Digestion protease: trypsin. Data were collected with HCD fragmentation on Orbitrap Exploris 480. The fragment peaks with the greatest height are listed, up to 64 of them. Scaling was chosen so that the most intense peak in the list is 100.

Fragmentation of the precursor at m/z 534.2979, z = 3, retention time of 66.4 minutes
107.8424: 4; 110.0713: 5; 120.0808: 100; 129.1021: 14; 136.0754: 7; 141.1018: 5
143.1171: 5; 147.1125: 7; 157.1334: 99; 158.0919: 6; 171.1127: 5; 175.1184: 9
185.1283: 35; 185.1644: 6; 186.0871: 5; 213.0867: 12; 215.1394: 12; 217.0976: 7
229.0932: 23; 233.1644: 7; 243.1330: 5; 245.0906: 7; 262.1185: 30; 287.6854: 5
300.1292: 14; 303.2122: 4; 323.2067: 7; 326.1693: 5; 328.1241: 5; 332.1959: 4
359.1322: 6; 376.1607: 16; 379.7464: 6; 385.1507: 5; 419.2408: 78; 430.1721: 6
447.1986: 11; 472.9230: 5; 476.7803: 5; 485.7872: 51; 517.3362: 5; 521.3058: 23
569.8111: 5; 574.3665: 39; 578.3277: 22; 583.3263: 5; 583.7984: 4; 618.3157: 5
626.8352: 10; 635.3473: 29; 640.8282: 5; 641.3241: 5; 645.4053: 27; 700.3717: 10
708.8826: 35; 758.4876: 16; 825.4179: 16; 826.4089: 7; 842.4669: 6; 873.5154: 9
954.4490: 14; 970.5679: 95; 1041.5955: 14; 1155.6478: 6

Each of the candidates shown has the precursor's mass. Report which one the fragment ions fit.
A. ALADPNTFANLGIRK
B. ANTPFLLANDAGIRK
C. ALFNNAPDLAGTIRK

Answer C: ALFNNAPDLAGTIRK. b and y ion matches: 4 for A, 3 for B and 19 for C.

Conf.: 0.99
Annotated peaks: 147.1125 = y1, 303.2122 = y2, 574.3665 = y5, 287.6854 = y5 2+, 645.4053 = y6, 323.2067 = y6 2+, 758.4876 = y7, 379.7464 = y7 2+, 873.5154 = y8, 970.5679 = y9, 485.7872 = y9 2+, 1041.5955 = y10, 521.3058 = y10 2+, 1155.6478 = y11, 578.3277 = y11 2+, 635.3473 = y12 2+, 708.8826 = y13 2+, 472.9230 = y13 3+, 185.1283 = b2, 332.1959 = b3, 129.1021 = y1-H2O, 476.7803 = y9-H2O 2+, 569.8111 = y11-NH3 2+, 626.8352 = y12-NH3 2+, 700.3717 = y13-NH3 2+, 157.1334 = a2, 158.0919 = int NA-CO, 186.0871 = int NA, 213.0867 = int PD, 215.1394 = int TI, 229.0932 = int NN, 262.1185 = int FN, 300.1292 = int NNA, 326.1693 = int PDL, 376.1607 = int FNN, 447.1986 = int FNNA, 120.0808 = Imm-F